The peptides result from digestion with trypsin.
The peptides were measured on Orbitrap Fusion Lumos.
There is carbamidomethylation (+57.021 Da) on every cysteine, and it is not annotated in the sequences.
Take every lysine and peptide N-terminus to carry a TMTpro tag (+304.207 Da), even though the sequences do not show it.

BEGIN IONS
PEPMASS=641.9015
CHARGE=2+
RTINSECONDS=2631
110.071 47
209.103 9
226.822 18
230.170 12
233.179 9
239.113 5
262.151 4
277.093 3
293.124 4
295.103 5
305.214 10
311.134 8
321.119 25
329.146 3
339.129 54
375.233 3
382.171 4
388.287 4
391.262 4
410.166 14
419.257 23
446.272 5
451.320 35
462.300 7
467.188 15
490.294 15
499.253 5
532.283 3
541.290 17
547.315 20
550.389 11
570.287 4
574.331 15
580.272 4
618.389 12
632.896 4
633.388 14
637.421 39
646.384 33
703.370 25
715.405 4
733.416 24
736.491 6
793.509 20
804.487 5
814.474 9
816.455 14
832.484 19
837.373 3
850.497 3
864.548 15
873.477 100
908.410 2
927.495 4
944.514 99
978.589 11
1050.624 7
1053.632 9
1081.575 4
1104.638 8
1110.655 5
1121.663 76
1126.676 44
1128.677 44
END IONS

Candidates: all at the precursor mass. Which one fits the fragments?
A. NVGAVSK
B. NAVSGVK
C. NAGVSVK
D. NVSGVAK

Answer: C, NAGVSVK. Matching the b and y ions to the spectrum gives 6 for A, 8 for B, 12 for C and 4 for D.

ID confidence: 0.99
Peak assignments: 451.320 [y(1)] | 550.389 [y(2)] | 637.421 [y(3)] | 736.491 [y(4)] | 793.509 [y(5)] | 864.548 [y(6)] | 419.257 [b(1)] | 490.294 [b(2)] | 547.315 [b(3)] | 646.384 [b(4)] | 733.416 [b(5)] | 832.484 [b(6)] | 715.405 [b(5)-H2O] | 814.474 [b(6)-H2O] | 391.262 [a(1)] | 462.300 [a(2)] | 618.389 [a(4)] | 804.487 [a(6)] | 632.896 [prec-H2O++] | 633.388 [prec-NH3++] | 305.214 [tag ion]